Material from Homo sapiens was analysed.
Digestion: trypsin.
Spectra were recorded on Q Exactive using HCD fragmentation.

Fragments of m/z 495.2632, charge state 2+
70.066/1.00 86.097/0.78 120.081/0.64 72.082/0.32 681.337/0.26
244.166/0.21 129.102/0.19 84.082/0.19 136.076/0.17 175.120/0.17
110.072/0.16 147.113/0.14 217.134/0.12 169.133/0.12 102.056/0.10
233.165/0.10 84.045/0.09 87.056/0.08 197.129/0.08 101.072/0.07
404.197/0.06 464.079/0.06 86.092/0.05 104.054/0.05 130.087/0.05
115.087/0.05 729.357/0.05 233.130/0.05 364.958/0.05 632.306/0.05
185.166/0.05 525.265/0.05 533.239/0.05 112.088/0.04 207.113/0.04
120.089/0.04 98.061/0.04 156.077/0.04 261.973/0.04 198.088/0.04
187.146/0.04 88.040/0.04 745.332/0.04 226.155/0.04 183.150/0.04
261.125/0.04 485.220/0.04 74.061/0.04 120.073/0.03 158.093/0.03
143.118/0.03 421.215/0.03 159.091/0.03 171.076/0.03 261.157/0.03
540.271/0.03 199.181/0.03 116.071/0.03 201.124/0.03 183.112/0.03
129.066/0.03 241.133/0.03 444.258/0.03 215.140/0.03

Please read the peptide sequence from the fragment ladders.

The 2+ precursor ion, m/z 495.2632, has neutral mass 988.512 Da.

y ladder from the C-terminus, baseline water + proton = 19.018:
y1 147.113: +128.095 = K
y2 244.166: +97.053 = P
y3 404.197: +160.031 = C(+57.02)
y4 533.239: +129.042 = E
y5 632.306: +99.067 = V
y6 729.357: +97.051 = P
Final y -> MH+: 260.16 = a gap that could be F + L/I

Sequence with mass gaps: [gap 260.16]PVEC(+57.02)PK.

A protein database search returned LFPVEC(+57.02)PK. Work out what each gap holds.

The gap of 260.16 is LF, calculated 260.152.
Whole peptide: calculated 988.505 Da, measured 988.512.

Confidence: 99%
Fragment ions: 147.113 is y1, 244.166 is y2, 404.197 is y3, 533.239 is y4, 632.306 is y5, 729.357 is y6, 261.157 is b2, 129.102 is y1-H2O, 130.087 is y1-NH3, 226.155 is y2-H2O, 233.165 is a2, 169.133 is int(PV-CO), 197.129 is int(PV), 70.066 is P immonium, 72.082 is V immonium, 84.045 is E-H2O immonium, 84.082 is K-NH3 immonium, 86.097 is L/I immonium, 102.056 is E immonium, 120.081 is F immonium